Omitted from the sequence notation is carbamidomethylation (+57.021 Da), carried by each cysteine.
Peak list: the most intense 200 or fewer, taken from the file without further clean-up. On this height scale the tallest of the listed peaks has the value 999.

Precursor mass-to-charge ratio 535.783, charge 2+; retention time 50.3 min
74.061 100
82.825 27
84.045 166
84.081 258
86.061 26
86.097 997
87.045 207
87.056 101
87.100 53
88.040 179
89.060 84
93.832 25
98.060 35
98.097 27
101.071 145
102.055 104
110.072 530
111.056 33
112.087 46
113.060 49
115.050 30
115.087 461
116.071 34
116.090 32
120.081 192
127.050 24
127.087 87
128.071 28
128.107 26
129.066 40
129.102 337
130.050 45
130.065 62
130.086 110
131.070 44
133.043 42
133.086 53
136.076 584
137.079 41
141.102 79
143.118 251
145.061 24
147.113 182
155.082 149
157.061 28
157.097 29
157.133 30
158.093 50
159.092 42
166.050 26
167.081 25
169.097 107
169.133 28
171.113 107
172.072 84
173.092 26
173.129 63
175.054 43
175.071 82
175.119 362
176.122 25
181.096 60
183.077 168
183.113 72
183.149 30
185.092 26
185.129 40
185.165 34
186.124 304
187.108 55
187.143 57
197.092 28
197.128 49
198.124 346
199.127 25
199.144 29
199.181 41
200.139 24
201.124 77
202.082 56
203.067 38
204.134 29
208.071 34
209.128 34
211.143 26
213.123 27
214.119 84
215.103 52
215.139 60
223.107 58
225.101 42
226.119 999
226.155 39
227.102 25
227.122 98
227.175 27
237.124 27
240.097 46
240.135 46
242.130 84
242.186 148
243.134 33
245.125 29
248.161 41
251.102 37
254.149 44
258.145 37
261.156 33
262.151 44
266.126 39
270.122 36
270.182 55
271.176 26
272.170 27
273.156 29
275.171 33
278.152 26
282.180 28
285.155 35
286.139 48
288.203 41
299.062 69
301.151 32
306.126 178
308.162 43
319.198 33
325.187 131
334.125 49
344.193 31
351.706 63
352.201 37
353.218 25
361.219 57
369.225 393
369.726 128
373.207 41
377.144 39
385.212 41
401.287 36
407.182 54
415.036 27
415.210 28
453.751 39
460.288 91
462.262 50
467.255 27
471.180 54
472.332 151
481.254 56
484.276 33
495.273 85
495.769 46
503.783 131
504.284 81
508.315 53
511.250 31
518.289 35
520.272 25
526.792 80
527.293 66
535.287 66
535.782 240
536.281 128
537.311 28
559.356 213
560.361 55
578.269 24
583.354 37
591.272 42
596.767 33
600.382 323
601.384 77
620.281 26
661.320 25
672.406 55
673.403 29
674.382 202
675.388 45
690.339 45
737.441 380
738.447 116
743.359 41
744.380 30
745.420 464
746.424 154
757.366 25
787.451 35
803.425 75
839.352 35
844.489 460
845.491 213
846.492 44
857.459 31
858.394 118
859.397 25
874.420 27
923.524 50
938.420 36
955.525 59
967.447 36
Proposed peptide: M[Oxidation]WHQALLR
Assignment confidence: 99%
Molecular formula: C48H75N15O11S; Calculated mass: 1069.5491 Da; Cleavages seen: 6 of 7; From protein: Lysosomal protective protein (CTSA, P10619); Location: 313-320; Species: Homo sapiens
Explained peaks: immonium L/I = 86.10, immonium H = 110.07, y6^2+ = 369.23, y6 = 737.44, y1 = 175.12, y5 = 600.38, prec^2+ = 535.78, a2 = 306.13, immonium Q-NH3 = 84.05, immonium Q = 101.07, prec-CH4SO^2+ = 503.78, prec^2+ isotope = 536.28, y6^2+ isotope = 369.73, y6 isotope = 738.45, prec-CH4SO^2+ isotope = 504.28, y5 isotope = 601.38, b3-CH4SO = 407.18, b3 = 471.18, immonium L/I isotope = 87.10, y7^2+ = 462.26, y7 = 923.52, y1-NH3 = 158.09, b2 = 334.13, immonium R-NH3 = 112.09, immonium W = 159.09, y2 = 288.20, y7-NH3^2+ = 453.75, y5-NH3 = 583.35, y3 = 401.29, b2-CH4SO = 270.12, y2-NH3 = 271.18, y1 isotope = 176.12

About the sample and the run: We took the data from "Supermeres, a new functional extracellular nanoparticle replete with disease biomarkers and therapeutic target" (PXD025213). Species: Homo sapiens. Proteolysis: trypsin. MS instrument: Q Exactive Plus | fragmentation: HCD.